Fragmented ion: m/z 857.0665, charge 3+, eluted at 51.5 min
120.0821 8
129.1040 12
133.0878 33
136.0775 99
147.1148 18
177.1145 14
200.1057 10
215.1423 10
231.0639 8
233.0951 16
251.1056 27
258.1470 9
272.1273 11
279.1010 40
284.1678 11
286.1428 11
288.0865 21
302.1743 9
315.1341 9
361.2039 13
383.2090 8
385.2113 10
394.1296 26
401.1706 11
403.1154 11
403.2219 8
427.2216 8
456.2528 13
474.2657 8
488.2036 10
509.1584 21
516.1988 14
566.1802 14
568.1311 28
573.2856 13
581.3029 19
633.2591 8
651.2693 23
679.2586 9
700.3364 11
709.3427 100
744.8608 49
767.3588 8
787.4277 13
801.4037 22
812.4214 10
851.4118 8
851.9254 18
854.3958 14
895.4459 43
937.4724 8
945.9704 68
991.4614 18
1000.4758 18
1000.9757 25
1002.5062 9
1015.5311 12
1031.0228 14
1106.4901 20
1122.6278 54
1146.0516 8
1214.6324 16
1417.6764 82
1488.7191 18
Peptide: YDDDGLTSTLAPTIDHSADFSAEK - almost certain, 99%
Modifications: none; Precursor error: +10.6 ppm; Share of listed intensity explained: 67%; Stretches of unproven order: Y1-D2, P12-I14, S17-D19, F20-E23
Ion assignments:
120.0821 8 Imm-F
129.1040 12 y1-H2O
133.0878 33 ?
136.0775 99 Imm-Y
147.1148 18 y1
177.1145 14 ?
200.1057 10 ?
215.1423 10 int(LT)
231.0639 8 int(DD)
233.0951 16 ?
251.1056 27 a2
258.1470 9 y2-H2O
272.1273 11 ?
279.1010 40 b2
284.1678 11 ?
286.1428 11 int(DGL)
288.0865 21 int(DDG)
302.1743 9 int(LTS)
315.1341 9 ?
361.2039 13 ?
383.2090 8 ?
385.2113 10 ?
394.1296 26 b3
401.1706 11 int(DDGL)
403.1154 11 int(DDDG)
403.2219 8 int(LTST)
427.2216 8 int(PTID)
456.2528 13 ?
474.2657 8 ?
488.2036 10 ?
509.1584 21 b4
516.1988 14 ?
566.1802 14 b5
568.1311 28 ?
573.2856 13 ?
581.3029 19 y5
633.2591 8 ?
651.2693 23 ?
679.2586 9 ?
700.3364 11 y13-H2O²⁺
709.3427 100 y13²⁺
744.8608 49 y14²⁺
767.3588 8 ?
787.4277 13 ?
801.4037 22 y15²⁺
812.4214 10 ?
851.4118 8 ?
851.9254 18 y16²⁺
854.3958 14 y8
895.4459 43 y17²⁺
937.4724 8 ?
945.9704 68 y18²⁺
991.4614 18 y9
1000.4758 18 ?
1000.9757 25 ?
1002.5062 9 y19²⁺
1015.5311 12 ?
1031.0228 14 y20²⁺
1106.4901 20 y10
1122.6278 54 ?
1146.0516 8 y22²⁺
1214.6324 16 ?
1417.6764 82 y13
1488.7191 18 y14

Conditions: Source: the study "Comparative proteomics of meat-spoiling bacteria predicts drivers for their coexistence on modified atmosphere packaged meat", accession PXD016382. Sample conditions: material: bacterial cells; medium: meat simulation medium; time: exponential growth phase. Proteolysis: trypsin. Setup: Q Exactive HF-X, HCD.